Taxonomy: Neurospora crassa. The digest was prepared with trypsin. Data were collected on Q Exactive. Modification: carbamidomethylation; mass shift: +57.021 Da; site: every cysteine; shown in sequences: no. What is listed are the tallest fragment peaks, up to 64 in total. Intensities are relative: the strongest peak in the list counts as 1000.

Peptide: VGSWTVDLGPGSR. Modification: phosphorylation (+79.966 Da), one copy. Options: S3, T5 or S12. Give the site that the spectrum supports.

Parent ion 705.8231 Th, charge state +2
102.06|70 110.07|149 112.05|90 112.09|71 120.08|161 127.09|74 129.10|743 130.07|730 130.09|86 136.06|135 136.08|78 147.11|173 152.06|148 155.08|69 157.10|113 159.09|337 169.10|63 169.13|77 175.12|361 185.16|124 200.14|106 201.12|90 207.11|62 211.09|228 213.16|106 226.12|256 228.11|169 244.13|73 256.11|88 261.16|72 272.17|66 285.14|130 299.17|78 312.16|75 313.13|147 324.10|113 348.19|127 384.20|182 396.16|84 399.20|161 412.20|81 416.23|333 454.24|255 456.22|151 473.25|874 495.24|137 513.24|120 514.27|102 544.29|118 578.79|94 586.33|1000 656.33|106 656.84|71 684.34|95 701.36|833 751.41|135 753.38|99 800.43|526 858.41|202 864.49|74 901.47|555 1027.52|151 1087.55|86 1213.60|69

The ions b3+ at 324.10, y9+ at 901.47 and y10+ at 1087.55 fit S3 and not T5. Take y5+ at 473.25, y6+ at 586.33 and y7+ at 701.36: this evidence fits S3 and not S12. Site assignment: S3 (VGS(ph)WTVDLGPGSR).

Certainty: 99%
What each peak is: y6+ 586.33, y5+ 473.25, y7+ 701.36, a2+ 129.10, y9+ 901.47, y8+ 800.43, y1+ 175.12, imm(W) 159.09, y4+ 416.23, b3-H3PO4+ 226.12, y4-NH3+ 399.20, y5-NH3+ 456.22, b5-H3PO4+ 513.24, b3+ 324.10, b2+ 157.10, y7-NH3+ 684.34, y11-H3PO4++ 578.79, int(TV) 201.12, y10+ 1087.55, b4-H3PO4+ 412.20, int(GP-CO) 127.09, prec-H3PO4++ 656.84, imm(R-NH3) 112.09, int(GP) 155.08, y12-H3PO4+ 1213.60